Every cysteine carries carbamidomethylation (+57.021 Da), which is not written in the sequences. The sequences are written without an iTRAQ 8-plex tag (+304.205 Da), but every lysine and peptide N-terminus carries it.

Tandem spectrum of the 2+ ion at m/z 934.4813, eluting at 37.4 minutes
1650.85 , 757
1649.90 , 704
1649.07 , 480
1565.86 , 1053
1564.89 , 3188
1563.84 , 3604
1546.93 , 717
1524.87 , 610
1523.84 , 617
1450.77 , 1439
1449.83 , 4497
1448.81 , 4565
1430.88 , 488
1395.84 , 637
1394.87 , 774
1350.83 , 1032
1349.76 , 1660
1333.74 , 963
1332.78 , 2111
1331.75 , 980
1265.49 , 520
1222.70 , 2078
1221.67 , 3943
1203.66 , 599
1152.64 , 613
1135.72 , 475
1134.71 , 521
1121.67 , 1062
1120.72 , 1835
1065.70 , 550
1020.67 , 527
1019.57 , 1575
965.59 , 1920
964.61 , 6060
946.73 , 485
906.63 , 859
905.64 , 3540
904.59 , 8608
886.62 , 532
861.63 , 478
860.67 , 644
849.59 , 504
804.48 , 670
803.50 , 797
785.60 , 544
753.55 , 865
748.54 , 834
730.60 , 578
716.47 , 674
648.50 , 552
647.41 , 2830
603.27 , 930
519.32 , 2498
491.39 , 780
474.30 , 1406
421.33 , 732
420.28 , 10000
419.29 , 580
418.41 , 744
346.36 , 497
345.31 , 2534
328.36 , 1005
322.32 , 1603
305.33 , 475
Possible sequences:
1) DVQTTDTSIEELGR (very strong)
Elemental formula: C70[13C]7H130N21[15N]O31 | Mass error: +0.2 ppm | Intensity explained: 79% | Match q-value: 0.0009 | Precursor neutral mass: 1866.948 Da | Order not fixed by the main ion series: L12-R14
Peaks accounted for: 420.28 [b_1], 904.59 [y_8], 964.61 [b_6], 1448.81 [y_13], 1449.83 [y_13 isotope], 1221.67 [y_11], 905.64 [y_8 isotope], 647.41 [b_3], 345.31 [y_3], 519.32 [b_2], 1332.78 [y_12-NH3], 1222.70 [y_11 isotope], 965.59 [b_6 isotope], 1120.72 [y_10], 1349.76 [y_12], 1019.57 [y_9], 474.30 [y_4], 1121.67 [y_10 isotope], 1350.83 [y_12 isotope], 328.36 [y_3-NH3], 1331.75 [y_12-H2O], 1333.74 [y_12-NH3 isotope], 603.27 [y_5], 748.54 [b_4], 803.50 [y_7], 491.39 [a_2], 1394.87 [b_10], 421.33 [b_1 isotope], 716.47 [y_6], 1395.84 [b_10 isotope], 1523.84 [b_11], 1152.64 [b_8], 1524.87 [b_11 isotope], 1203.66 [y_11-H2O], 730.60 [b_4-H2O], 648.50 [b_3 isotope], 1065.70 [b_7], 785.60 [y_7-H2O], 886.62 [y_8-H2O], 1020.67 [y_9 isotope], 1134.71 [b_8-H2O], 849.59 [b_5], 1430.88 [y_13-H2O]

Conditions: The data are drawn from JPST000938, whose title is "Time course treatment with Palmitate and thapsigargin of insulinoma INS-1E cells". The biological source of the sample is Rattus rattus. Experimental condition: material: INS-1E insulinoma cells; strain: INS-1E. The proteins were cleaved with trypsin. Measured on LTQ Orbitrap Velos (CID). Expect fragment mass errors of up to 0.5 m/z.